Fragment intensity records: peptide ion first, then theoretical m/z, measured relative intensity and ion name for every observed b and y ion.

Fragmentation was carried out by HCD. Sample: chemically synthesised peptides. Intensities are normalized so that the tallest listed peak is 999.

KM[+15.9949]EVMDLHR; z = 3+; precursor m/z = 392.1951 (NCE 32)
1. 156.593(320) y2^2
2. 175.119(849) y1
3. 213.135(330) y3^2
4. 270.648(50) y4^2
5. 276.138(100) b2
6. 312.178(999) y2
7. 336.168(80) y5^2
8. 385.703(40) y6^2
9. 425.262(709) y3
10. 450.224(10) y7^2
11. 504.249(260) b4
12. 540.289(789) y4
13. 635.289(40) b5
14. 671.329(390) y5
15. 750.316(50) b6
16. 770.398(140) y6
17. 899.440(30) y7

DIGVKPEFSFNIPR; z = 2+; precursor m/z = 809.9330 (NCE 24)
1. 229.118(50) b2
2. 272.172(60) y2
3. 286.140(300) b3
4. 385.208(270) b4
5. 513.303(30) b5
6. 553.785(20) y9^2
7. 617.833(260) y10^2
8. 646.367(20) y5
9. 667.367(30) y11^2
10. 695.878(230) y12^2
11. 733.399(20) y6
12. 739.398(20) b7
13. 752.420(420) y13^2
14. 880.468(40) y7
15. 1009.510(20) y8
16. 1106.563(999) y9
17. 1234.658(170) y10
18. 1347.694(30) b12
19. 1390.748(20) y12

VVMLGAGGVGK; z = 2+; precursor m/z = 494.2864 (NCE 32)
1. 147.113(40) y1
2. 199.144(999) b2
3. 204.134(170) y2
4. 303.203(70) y3
5. 329.698(20) y8^2
6. 330.185(250) b3
7. 360.224(90) y4
8. 395.218(40) y9^2
9. 417.246(190) y5
10. 443.269(10) b4
11. 488.283(120) y6
12. 545.304(979) y7
13. 658.388(500) y8
14. 789.429(839) y9
15. 888.497(80) y10

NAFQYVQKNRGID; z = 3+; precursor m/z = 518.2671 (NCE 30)
1. 134.045(50) y1
2. 186.087(280) b2
3. 333.156(90) b3
4. 351.698(30) y6^2
5. 415.728(70) y7^2
6. 460.251(40) y4
7. 465.262(120) y8^2
8. 546.793(509) y9^2
9. 574.294(180) y5
10. 610.823(450) y10^2
11. 625.325(20) b10^2
12. 684.357(999) y11^2
13. 702.389(160) y6
14. 719.875(310) y12^2
15. 830.448(180) y7
16. 929.516(120) y8
17. 1092.580(120) y9

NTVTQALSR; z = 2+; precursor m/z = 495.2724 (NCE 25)
1. 175.119(20) y1
2. 216.098(420) b2
3. 262.151(90) y2
4. 315.166(130) b3
5. 338.193(40) y6^2
6. 375.235(80) y3
7. 387.727(30) y7^2
8. 416.214(40) b4
9. 438.251(30) y8^2
10. 446.272(160) y4
11. 574.331(200) y5
12. 615.310(10) b6
13. 675.378(999) y6
14. 728.394(20) b7
15. 774.447(589) y7
16. 875.495(10) y8